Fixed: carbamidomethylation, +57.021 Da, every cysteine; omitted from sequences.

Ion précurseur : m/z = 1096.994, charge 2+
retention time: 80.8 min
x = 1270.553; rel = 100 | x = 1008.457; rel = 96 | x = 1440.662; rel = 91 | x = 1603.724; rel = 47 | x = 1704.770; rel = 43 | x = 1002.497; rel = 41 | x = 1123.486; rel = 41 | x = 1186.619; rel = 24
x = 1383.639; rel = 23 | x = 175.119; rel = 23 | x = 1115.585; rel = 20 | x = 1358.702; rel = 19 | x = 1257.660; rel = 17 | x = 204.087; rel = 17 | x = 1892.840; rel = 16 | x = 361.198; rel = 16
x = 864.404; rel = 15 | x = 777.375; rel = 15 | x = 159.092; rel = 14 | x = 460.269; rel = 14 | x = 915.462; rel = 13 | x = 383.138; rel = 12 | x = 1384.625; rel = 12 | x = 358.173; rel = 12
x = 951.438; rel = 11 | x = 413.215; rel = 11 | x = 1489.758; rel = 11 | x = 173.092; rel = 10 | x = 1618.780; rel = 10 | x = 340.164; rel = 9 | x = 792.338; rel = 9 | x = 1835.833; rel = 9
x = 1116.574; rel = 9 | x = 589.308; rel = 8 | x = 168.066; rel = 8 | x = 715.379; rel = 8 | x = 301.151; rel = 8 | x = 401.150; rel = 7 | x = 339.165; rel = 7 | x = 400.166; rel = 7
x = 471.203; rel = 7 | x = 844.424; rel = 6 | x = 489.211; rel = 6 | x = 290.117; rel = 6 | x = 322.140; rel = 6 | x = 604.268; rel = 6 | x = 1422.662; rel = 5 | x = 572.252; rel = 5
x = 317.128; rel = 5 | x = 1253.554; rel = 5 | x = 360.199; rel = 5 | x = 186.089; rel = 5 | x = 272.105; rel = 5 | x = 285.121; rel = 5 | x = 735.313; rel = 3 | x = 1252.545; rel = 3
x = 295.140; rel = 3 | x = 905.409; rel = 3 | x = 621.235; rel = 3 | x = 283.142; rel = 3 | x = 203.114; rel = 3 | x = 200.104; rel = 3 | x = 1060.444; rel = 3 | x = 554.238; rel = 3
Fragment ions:
175.12	y1
361.20	y2
460.27	y3
589.31	y4
777.38	y6
864.40	y7
951.44	y8
1008.46	y9
1123.49	y10
1270.55	y11
1383.64	y12
1440.66	y13
1603.72	y14
1704.77	y15
1892.84	y17
173.09	b2
301.15	b3
358.17	b4
489.21	b5
1252.55	y11-H2O
1422.66	y13-H2O
283.14	b3-H2O
340.16	b4-H2O
471.20	b5-H2O
572.25	b6-H2O
735.31	b7-H2O
792.34	b8-H2O
186.09	internal-QG
200.10	internal-AQ
272.11	internal-GMT-H2O
290.12	internal-GMT
317.13	internal-QGM
322.14	internal-TYG
159.09	immonium W
Suggested sequence: TAQGMTYGIFDGSSGMEVWR, 99%
Modifications: none; Chemical formula: C95H141N25O31S2; Calculated monoisotopic mass: 2191.9667 Da; Intensity explained: 69%; Bond coverage: 17 of 19; Source protein: Chitin-binding type-2 domain-containing protein (DPMN_064731, A0A9D4CE42); Protein positions: 1613-1632

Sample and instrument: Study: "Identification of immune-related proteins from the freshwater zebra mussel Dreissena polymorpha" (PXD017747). Sample: Dreissena polymorpha. For digestion, trypsin was used. Mass spectrometer: Q Exactive HF.